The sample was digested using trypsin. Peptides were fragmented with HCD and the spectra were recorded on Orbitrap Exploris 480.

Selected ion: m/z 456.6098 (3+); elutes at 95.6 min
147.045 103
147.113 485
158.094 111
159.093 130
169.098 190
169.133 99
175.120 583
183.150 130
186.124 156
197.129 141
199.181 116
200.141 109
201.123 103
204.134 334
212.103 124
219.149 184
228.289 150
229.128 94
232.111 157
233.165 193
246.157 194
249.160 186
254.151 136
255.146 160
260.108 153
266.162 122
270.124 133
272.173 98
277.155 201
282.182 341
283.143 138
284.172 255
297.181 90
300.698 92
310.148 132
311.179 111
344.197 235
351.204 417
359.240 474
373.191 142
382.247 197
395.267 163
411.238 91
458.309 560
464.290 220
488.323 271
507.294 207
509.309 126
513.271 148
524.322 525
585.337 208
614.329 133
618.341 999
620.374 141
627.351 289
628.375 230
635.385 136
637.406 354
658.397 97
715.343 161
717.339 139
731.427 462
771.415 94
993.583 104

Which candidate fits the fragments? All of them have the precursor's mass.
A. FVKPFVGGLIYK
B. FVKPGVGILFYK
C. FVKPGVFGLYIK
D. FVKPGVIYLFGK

FVKPGVIYLFGK, listed as D.

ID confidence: highly likely, 95%
Assigned peaks: y1 at 147.11, y2-H2O at 186.12, y2 at 204.13, a2 at 219.15, y3 at 351.20, y4 at 464.29, b9^2 at 509.31, y5 at 627.35, b6 at 628.38, y9 at 993.58
Probable co-eluting peptide: KNPALILC[+57.0215]VLAR [z=3] - y1 at 175.12, y2 at 246.16, y3 at 359.24, b4 at 411.24, y4 at 458.31, b5 at 524.32, y5 at 618.34, b6 at 637.41, y6 at 731.43